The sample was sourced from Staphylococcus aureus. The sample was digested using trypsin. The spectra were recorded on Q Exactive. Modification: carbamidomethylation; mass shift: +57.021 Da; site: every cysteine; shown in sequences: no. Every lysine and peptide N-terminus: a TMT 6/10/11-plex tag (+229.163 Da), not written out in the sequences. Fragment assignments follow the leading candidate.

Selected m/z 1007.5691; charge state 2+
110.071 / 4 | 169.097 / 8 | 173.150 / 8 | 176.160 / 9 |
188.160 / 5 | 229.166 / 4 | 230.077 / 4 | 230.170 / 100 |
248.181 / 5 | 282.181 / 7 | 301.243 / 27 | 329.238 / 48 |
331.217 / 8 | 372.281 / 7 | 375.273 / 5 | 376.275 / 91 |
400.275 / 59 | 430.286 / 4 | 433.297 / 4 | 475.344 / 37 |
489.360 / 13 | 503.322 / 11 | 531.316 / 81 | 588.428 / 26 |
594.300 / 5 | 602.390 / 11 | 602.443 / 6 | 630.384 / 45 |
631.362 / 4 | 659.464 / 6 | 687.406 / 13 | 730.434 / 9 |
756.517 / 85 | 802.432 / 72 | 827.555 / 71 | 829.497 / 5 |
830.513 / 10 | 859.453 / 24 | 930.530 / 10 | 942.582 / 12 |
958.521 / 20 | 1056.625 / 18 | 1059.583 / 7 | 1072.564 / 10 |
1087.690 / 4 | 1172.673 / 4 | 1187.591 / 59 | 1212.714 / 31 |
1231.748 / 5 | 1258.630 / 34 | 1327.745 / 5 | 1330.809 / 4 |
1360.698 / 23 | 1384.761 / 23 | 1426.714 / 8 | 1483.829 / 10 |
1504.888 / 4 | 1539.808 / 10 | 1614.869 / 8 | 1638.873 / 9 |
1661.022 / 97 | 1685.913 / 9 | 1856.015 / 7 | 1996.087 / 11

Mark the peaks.
- y1 +K, 376.275
- y2 +V, 475.344
- y3 +L, 588.428
- y4 +A, 659.464
- y5 +P, 756.517
- y6 +A, 827.555
- y7 +D, 942.582
- y8 +N, 1056.625
- y10 +GV, 1212.714
- y11 +D, 1327.745
- y12 +G, 1384.761
- y13 +V, 1483.829
- y14 +M, 1614.869
- y15 +A, 1685.913
- b1 +V, 329.238
- b2 +A, 400.275
- b3 +M, 531.316
- b4 +V, 630.384
- b5 +G, 687.406
- b6 +D, 802.432
- b7 +G, 859.453
- b8 +V, 958.521
- b9 +N, 1072.564
- b10 +D, 1187.591
- b11 +A, 1258.630
- b13 +PA, 1426.714
- b14 +L, 1539.808
- b15 +V, 1638.873
- a1, 301.243
- a2, 372.281
- a3, 503.322
- a4, 602.390
- a8, 930.530
- int. AP, 169.097
- int. ND, 230.077
- int. PAL, 282.181
- cleaved tag, 230.170

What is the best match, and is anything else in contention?
VAMVGDGVNDAPALVK
ID confidence: 99%

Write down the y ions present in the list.
y1, y2, y3, y4, y5, y6, y7, y8, y10, y11, y12, y13, y14 and y15.

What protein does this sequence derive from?
Copper-exporting P-type ATPase (copA, Q99R80), residues 685 to 700.

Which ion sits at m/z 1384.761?
mz=1384.761; ion=y12; description=the last 12 residues (GDGVNDAPALVK), charge 1+

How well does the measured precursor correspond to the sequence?
m/z (calc) = 1007.5740; error = -4.9 ppm.